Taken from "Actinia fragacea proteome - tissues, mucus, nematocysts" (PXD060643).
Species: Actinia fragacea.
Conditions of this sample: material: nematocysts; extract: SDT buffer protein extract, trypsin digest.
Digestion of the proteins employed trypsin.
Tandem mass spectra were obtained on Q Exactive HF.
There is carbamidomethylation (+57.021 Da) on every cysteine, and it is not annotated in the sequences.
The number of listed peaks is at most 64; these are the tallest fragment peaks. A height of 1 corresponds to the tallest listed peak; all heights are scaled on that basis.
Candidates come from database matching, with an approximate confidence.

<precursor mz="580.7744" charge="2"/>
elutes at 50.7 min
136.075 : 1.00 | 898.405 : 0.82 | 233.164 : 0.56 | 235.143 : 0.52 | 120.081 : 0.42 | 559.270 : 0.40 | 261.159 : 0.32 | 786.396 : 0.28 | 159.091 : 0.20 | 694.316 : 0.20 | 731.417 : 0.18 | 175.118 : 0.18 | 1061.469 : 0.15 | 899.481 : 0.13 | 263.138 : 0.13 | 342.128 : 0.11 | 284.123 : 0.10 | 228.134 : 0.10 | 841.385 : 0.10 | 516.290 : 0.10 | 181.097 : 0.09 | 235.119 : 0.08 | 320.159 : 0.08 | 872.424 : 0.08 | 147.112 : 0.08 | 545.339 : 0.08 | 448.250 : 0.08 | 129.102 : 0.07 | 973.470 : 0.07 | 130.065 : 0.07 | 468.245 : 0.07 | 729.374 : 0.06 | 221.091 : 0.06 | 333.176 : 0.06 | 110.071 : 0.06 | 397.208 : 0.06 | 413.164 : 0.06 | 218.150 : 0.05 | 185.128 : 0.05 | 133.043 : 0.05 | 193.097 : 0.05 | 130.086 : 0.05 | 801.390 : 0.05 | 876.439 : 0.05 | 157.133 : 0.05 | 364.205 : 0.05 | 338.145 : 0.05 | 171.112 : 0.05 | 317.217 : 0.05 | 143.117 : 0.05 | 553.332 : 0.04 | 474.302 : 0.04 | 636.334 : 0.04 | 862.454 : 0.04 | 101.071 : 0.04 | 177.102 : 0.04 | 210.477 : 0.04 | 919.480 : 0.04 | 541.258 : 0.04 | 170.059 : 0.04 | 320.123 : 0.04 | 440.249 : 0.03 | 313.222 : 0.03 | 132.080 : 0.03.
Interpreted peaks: 175.118 = y(1) +R | 448.250 = y(4) +SSV | 694.316 = y(6) +DM | 841.385 = y(7) +F | 898.405 = y(8) +G | 1061.469 = y(9) +Y | 263.138 = b(2) +VY | 320.159 = b(3) +G | 235.143 = a(2) | 193.097 = internal-YG-CO | 221.091 = internal-YG | 320.123 = internal-GFD | 120.081 = Imm-F | 136.075 = Imm-Y
Assignment: VYGFDMSSVR, probability 99%
Mods: none
Theoretical neutral mass: 1159.5332 Da
Precursor mass error: +0.9 ppm
Bond coverage: 6 of 9
Order not shown by the fragments: D5-M6, S7-V9